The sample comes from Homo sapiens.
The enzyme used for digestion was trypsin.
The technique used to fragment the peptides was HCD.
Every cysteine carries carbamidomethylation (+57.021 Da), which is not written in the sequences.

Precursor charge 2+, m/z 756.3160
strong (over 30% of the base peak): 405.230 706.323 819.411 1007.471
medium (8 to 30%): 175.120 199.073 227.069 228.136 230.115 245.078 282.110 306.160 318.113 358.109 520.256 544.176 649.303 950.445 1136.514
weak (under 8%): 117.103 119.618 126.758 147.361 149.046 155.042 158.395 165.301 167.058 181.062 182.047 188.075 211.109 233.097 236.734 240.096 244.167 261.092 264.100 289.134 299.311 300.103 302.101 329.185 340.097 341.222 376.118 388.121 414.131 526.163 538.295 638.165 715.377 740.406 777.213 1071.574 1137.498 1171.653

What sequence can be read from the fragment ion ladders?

Precursor: m/z 756.3160; charge: 2+; neutral mass: 1510.617 Da.

From a start of water plus a proton (19.018), the y ions read from the C-terminal end:
y1 175.120: +156.102 = R
y2 306.160: +131.040 = M
y3 405.230: +99.070 = V
y4 520.256: +115.026 = D
y5 649.303: +129.047 = E
y6 706.323: +57.020 = G
y7 819.411: +113.088 = L/I
y8 950.445: +131.034 = M
y9 1007.471: +57.026 = G
y10 1136.514: +129.043 = E
From the final y ion to the whole peptide (MH+): 375.11 = an unread stretch

The b ladder begins at 1.007 (a proton) and is read from the N-terminus:
b2 245.078: +244.071 = tentatively D + E, or M(+15.99) + P, order unknown
b3 376.118: +131.040 = M

From these steps alone: [244.071 Da]MEGMLGEDVMR. Mass does not tell L from I, so L stands for either.

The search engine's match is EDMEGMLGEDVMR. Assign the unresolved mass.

Gap 244.071 -> ED (244.070)
Total: 1510.610 Da calculated, 1510.617 Da from the precursor.

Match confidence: 99%
Fragment annotation:
175.120 y1+ +R
306.160 y2+ +M
405.230 y3+ +V
520.256 y4+ +D
649.303 y5+ +E
706.323 y6+ +G
819.411 y7+ +L
950.445 y8+ +M
1007.471 y9+ +G
1136.514 y10+ +E
245.078 b2+ +ED
376.118 b3+ +M
289.134 y2-NH3+
227.069 b2-H2O+
358.109 b3-H2O+
544.176 b5-H2O+
233.097 int. ME-CO
261.092 int. ME
300.103 int. MEG-H2O
302.101 int. GED
318.113 int. MEG